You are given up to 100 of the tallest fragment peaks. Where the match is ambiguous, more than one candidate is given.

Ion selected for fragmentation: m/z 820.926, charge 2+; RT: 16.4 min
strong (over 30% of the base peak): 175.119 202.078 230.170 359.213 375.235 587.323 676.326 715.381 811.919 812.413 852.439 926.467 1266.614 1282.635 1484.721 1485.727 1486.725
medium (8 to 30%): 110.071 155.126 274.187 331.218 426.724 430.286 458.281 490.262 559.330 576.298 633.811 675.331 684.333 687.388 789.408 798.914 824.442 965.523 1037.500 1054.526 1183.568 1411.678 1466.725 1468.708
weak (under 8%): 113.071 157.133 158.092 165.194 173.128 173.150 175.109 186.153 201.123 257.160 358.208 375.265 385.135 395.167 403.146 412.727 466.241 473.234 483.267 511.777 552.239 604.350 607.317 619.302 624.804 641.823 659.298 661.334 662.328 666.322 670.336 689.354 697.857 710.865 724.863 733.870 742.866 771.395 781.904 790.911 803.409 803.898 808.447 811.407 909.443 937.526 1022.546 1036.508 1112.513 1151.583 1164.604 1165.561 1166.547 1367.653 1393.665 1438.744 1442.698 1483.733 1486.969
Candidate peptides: {"(+229.16)-EVEQHIGEDTVR": "99%"}
Elemental formula: C66[13C]4H114N19[15N]O25
Backbone bonds with an ion: 11 of 11
Neutral mass: 1639.837 Da
Specificity: one end was not made by the enzyme
Order not fixed by the main ion series: none
Marked peaks: 110.07 = imm(H), 158.09 = y1-NH3+, 173.13 = internal TV-CO, 175.12 = y1+, 201.12 = internal TV, 230.17 = whole tag, 257.16 = y2-NH3+, 274.19 = y2+, 331.22 = a1+, 358.21 = y3-NH3+, 359.21 = b1+, 375.24 = y3+, 395.17 = internal EQH, 403.15 = internal GEDT, 430.29 = a2+, 458.28 = b2+, 473.23 = y4-NH3+, 483.27 = b6++, 490.26 = y4+, 511.78 = b7++, 559.33 = a3+, 576.30 = b8++, 587.32 = b3+, 619.30 = y5+, 624.80 = b9-H2O++, 633.81 = b9++, 641.82 = y11++, 659.30 = y6-NH3+, 675.33 = b10-H2O++, 676.33 = y6+, 684.33 = b10++, 687.39 = a4+, 715.38 = b4+, 724.86 = b11-H2O++, 733.87 = b11++, 771.40 = y7-H2O+, 789.41 = y7+, 811.92 = p-H2O++, 812.41 = p-NH3++, 824.44 = a5+, 852.44 = b5+, 909.44 = y8-NH3+, 926.47 = y8+, 937.53 = a6+, 965.52 = b6+, 1022.55 = b7+, 1036.51 = y9-H2O+, 1037.50 = y9-NH3+, 1054.53 = y9+, 1151.58 = b8+, 1165.56 = y10-H2O+, 1166.55 = y10-NH3+, 1183.57 = y10+, 1266.61 = b9+, 1282.64 = y11+, 1367.65 = b10+, 1438.74 = a11+, 1466.73 = b11+

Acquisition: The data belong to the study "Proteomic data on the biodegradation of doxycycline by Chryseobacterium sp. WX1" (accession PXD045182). Organism of origin: Chryseobacterium sp. P567. Recorded for this sample: strain: WX1; material: cells; time: 24 h; medium: doxycycline degradation medium. Enzyme: trypsin. Acquisition: HCD on Orbitrap Exploris 480.